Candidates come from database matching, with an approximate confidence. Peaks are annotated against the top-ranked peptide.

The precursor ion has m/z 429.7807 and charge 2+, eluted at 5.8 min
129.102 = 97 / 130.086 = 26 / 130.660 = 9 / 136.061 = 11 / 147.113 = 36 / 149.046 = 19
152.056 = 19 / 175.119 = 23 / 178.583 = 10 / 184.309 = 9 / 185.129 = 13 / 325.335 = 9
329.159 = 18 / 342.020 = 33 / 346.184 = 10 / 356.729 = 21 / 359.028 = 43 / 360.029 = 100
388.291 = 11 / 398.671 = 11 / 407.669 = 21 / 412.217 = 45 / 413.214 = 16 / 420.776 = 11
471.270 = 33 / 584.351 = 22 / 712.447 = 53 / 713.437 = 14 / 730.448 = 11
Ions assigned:
y1	147.113
y3	388.291
y6	730.448
b4	471.270
b5	584.351
b6	712.447
b6^2	356.729
y1-H2O	129.102
y1-NH3	130.086
y6-NH3	713.437
precursor-H2O^2	420.776
Proposed sequence: KRADLKK, probability 40%

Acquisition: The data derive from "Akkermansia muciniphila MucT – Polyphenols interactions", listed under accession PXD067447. Taxon: Akkermansia muciniphila ATCC BAA-835. The sample: strain: MucT (ATCC BAA-835); material: cells; medium: basal medium; treatment: vehicle control; time: 21 h. enzyme=trypsin. The measurements used Orbitrap Exploris 480 as the mass spectrometer and HCD for fragmentation.